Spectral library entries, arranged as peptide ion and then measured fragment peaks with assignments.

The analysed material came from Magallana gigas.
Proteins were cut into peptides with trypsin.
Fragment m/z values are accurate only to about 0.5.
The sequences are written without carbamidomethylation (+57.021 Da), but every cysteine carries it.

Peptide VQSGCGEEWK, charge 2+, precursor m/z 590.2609
'211.1': 393 = b2-NH3
'228.1': 977 = b2
'301.3': 308
'333.2': 400 = y2
'343.3': 338
'444.3': 308
'488.4': 349
'489.3': 296
'492.4': 310
'497.9': 301
'522.5': 303
'525.0': 330
'526.1': 574
'528.1': 478
'529.1': 300
'531.7': 424
'532.4': 792
'537.7': 923
'540.6': 1157 = y9++
'541.3': 563
'544.4': 320
'545.4': 344
'546.4': 702
'551.5': 510
'552.5': 315
'554.6': 529
'555.4': 382
'556.6': 674
'557.6': 619
'558.6': 362
'561.3': 348 = a6
'562.3': 358
'563.5': 550
'564.5': 399
'565.6': 353
'566.5': 398
'567.3': 313
'568.2': 655
'569.4': 485
'571.5': 1478
'572.4': 3801
'573.3': 1326
'575.4': 463
'577.6': 765
'578.5': 1031
'579.4': 337
'580.6': 4130
'581.4': 9999 = precursor-H2O++
'582.3': 565
'648.3': 554 = y5
'653.9': 516
'662.5': 309
'718.3': 396 = b7
'721.3': 358
'722.4': 648
'723.5': 311
'753.7': 348
'847.3': 351
'865.4': 834 = y7
'949.4': 317
'950.4': 794
'951.6': 738
'952.4': 5571 = y8
'953.3': 1584 = y8 M+1
Certainty: secure, 98%